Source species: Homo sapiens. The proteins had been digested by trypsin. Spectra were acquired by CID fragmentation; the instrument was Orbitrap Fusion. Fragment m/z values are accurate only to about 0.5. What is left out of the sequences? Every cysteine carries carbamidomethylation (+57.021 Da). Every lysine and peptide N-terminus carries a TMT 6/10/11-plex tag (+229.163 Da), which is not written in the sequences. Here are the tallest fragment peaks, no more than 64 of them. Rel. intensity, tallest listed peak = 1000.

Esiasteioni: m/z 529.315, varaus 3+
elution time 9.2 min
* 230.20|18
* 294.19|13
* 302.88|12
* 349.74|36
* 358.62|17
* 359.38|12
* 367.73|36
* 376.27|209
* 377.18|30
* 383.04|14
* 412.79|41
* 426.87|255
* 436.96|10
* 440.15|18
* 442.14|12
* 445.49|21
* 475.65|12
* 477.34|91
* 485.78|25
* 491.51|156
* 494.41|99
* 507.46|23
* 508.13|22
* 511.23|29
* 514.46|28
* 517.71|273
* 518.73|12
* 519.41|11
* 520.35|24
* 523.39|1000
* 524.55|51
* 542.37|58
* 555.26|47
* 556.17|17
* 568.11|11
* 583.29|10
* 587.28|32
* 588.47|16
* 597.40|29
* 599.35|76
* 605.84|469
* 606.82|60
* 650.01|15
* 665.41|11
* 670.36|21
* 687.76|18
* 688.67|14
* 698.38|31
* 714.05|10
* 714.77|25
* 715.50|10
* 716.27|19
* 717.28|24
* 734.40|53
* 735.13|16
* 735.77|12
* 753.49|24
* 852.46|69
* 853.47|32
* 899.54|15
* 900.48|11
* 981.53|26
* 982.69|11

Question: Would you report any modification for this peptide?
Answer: No, none to report.

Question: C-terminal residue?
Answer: Residue: lysine (K).

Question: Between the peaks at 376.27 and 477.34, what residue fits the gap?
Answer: The two peaks differ by 101.07; this matches threonine (T), residue mass 101.05.

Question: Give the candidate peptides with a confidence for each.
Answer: AAGLGPGVEQTK - 99%

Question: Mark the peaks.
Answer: [(367.73, "y4++"), (376.27, "y1"), (426.87, "b8++"), (477.34, "y2"), (491.51, "b9++"), (494.41, "y7++"), (542.37, "b4"), (555.26, "b10++"), (587.28, "y3-H2O"), (588.47, "y3-H2O iso1"), (599.35, "b5"), (605.84, "b11++"), (734.40, "y4"), (753.49, "b7"), (852.46, "b8"), (853.47, "b8 iso1"), (981.53, "b9"), (982.69, "b9 iso1")]

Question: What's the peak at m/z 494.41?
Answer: The peak at m/z 494.41 is assigned to y7++, which represents the last 7 residues (PGVEQTK), charge 2+.

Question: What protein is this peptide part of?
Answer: Symplekin (SYMPK, Q92797), residues 459 to 470.

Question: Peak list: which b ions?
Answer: b4, b5, b7, b8, b9, b10 and b11.

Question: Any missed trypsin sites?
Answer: None were missed.